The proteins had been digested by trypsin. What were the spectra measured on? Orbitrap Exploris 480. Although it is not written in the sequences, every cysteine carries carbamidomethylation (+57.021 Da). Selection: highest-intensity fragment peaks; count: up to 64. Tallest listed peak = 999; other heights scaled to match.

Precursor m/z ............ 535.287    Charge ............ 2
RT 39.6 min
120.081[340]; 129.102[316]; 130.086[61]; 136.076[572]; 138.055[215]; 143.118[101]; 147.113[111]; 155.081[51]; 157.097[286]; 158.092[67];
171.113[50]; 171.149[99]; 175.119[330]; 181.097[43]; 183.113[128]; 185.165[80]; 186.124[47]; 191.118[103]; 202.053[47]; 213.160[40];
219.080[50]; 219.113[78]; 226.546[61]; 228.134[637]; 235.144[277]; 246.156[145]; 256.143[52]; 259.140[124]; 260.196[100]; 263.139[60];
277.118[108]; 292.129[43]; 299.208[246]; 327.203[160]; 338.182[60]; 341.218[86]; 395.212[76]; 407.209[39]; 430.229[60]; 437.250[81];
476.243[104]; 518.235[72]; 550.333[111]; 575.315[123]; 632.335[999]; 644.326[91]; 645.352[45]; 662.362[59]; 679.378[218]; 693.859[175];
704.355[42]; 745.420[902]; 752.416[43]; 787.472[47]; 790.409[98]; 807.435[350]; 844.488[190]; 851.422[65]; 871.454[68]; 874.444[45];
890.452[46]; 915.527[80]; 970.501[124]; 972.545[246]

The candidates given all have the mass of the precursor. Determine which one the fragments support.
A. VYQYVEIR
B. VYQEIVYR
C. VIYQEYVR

Selected: B, VYQEIVYR.

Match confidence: 0.99
Peak assignments: 175.12 -> y1; 338.18 -> y2; 437.25 -> y3; 550.33 -> y4; 679.38 -> y5; 807.44 -> y6; 970.50 -> y7; 263.14 -> b2; 158.09 -> y1-NH3; 790.41 -> y6-NH3; 395.21 -> y6-H2O++; 235.14 -> a2; 136.08 -> imm(Y)